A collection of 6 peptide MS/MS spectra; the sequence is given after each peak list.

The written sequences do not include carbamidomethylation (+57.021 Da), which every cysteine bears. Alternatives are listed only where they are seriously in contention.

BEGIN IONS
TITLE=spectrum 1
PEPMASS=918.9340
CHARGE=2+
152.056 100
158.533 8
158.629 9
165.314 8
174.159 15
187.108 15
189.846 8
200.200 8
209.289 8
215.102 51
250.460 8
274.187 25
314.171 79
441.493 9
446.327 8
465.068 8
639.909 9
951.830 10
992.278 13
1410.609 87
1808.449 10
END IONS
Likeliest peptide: DVVIPSDSEQNTYDVR
Chance of being right: 90%
Precursor mass error: -0.2 ppm | Protein match: Acetyl-CoA carboxylase (pod-2, H2L0M0) | Organism: Caenorhabditis elegans | Residues whose order the peaks leave open: D1-V2, P5-D14, V15-R16
Annotation: [(274.187, "y2"), (1410.609, "y12"), (215.102, "b2"), (314.171, "b3"), (187.108, "a2")]

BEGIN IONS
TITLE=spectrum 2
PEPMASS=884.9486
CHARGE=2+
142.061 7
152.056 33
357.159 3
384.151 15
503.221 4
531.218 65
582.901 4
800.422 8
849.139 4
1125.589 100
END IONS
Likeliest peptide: [Gln->pyro-Glu]-QSANFLPEVPETQLGR
Chance of being right: 90%
Precursor mass error: +2.0 ppm | Protein match: Dynamin-1-like protein drp-1 (drp-1, Q8WQC9) | Organism: Caenorhabditis elegans | Residues whose order the peaks leave open: Q1-N4, P7-V9, P10-R16
Annotation: [(800.422, "y7"), (1125.589, "y10"), (384.151, "b4"), (531.218, "b5")]

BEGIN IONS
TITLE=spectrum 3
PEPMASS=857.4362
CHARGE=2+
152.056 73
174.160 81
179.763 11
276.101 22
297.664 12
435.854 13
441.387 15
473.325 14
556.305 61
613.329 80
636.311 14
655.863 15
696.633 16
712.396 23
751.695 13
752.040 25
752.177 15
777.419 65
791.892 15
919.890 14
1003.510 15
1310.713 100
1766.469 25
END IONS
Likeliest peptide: SGMQPGLTMVVGPPGTGK
Chance of being right: 90%
Precursor mass error: -0.7 ppm | Protein match: Intron-binding protein aquarius (emb-4, Q9U1Q7) | Organism: Caenorhabditis elegans | Residues whose order the peaks leave open: S1-M3, P5-V10, P13-K18
Annotation: [(556.305, "y6"), (613.329, "y7"), (712.396, "y8"), (1310.713, "y14"), (655.863, "y14²⁺"), (276.101, "b3")]

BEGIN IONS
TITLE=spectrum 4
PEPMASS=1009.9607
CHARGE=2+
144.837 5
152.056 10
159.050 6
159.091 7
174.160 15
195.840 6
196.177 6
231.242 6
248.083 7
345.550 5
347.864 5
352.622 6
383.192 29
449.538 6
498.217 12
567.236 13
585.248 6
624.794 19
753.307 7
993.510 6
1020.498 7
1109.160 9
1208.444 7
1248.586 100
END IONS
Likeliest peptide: [Gln->pyro-Glu]-QSIADSWPMSLDDSEARK
Chance of being right: 90%
Precursor mass error: +0.9 ppm | Protein match: L-threonine 3-dehydrogenase, mitochondrial (CELE_F08F3.4, Q22945) | Organism: Caenorhabditis elegans | Residues whose order the peaks leave open: Q1-A4, P8-M9, S10-K18
Annotation: [(1020.498, "y9"), (1248.586, "y11"), (624.794, "y11²⁺"), (383.192, "b4"), (498.217, "b5"), (585.248, "b6"), (567.236, "b6-H2O"), (159.091, "W immonium")]

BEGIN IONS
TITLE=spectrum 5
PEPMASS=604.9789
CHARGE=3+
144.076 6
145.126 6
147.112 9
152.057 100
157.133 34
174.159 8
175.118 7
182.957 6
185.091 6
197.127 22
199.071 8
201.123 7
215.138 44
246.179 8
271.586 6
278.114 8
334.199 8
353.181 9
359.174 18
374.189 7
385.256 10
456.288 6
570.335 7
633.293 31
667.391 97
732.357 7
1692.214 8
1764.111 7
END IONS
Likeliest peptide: ELQSPSIYNNPNAPIR
Chance of being right: 90%
Precursor mass error: -1.0 ppm | Protein match: 39S ribosomal protein L1, mitochondrial (mrpl-1, Q7KPW7) | Organism: Caenorhabditis elegans | Residues whose order the peaks leave open: E1-N10, P14-I15
Annotation: [(175.118, "y1"), (385.256, "y3"), (456.288, "y4"), (570.335, "y5"), (667.391, "y6"), (334.199, "y6²⁺"), (353.181, "b3-H2O"), (215.138, "a2")]

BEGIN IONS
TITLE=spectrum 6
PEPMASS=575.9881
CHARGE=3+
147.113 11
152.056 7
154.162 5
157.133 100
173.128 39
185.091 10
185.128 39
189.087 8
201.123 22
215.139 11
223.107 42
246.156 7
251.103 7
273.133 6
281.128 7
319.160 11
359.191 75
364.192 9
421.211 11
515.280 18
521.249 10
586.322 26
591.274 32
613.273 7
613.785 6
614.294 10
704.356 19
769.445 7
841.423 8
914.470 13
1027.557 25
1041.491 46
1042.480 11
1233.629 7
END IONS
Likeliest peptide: TSNIAREAALLAGVPDK
Chance of being right: 90%
Precursor mass error: +0.2 ppm | Protein match: Probable 3-ketoacyl-CoA thiolase (hadb-1, P34255) | Organism: Caenorhabditis elegans | Residues whose order the peaks leave open: T1-S2, N3-A9, G13-V14, P15-D16
Annotation: [(147.113, "y1"), (359.191, "y3"), (515.280, "y5"), (586.322, "y6"), (769.445, "y15²⁺"), (189.087, "b2"), (914.470, "b9"), (1027.557, "b10")]

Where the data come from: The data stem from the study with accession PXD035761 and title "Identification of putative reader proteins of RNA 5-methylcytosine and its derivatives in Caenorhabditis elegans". The sample was taken from Caenorhabditis elegans. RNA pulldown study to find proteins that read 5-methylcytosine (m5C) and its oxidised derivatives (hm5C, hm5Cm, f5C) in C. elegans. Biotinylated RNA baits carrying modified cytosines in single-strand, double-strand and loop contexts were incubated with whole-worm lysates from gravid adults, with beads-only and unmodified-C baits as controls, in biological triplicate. Enzyme: trypsin. Data acquired on Q Exactive. These are deconvoluted peaks, so an ion of higher charge, the precursor included, can appear at its 1+ m/z.